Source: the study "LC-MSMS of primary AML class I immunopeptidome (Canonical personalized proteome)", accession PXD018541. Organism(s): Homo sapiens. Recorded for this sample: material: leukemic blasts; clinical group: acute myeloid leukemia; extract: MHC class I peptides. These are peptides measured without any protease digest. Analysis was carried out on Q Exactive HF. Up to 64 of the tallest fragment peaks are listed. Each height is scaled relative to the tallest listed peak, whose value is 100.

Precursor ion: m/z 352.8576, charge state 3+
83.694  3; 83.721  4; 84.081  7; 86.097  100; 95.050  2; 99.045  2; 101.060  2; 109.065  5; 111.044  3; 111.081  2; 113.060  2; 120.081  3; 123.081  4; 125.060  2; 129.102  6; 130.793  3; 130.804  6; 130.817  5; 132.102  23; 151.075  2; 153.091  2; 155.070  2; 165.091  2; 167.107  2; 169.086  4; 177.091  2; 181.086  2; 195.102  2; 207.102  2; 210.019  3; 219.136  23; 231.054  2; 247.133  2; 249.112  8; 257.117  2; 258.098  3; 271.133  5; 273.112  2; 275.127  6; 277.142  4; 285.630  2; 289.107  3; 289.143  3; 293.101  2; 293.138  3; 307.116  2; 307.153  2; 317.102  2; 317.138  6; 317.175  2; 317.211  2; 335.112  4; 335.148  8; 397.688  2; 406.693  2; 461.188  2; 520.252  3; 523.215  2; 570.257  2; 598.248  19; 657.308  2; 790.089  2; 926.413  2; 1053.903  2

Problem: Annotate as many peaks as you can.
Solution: 86.097 is immonium L/I | 132.102 is y1 | 247.133 is a2 | 257.117 is b2-H2O | 275.127 is b2 | 397.688 is b7-H2O²⁺ | 406.693 is b7²⁺ | 461.188 is b4 | 570.257 is a5 | 598.248 is b5

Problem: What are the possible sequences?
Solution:
#1 HHEGHLTLL | firm

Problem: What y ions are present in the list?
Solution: y1.

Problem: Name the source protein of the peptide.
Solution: Ribonuclease 3 (DROSHA, Q9NRR4), residues 1169 to 1177.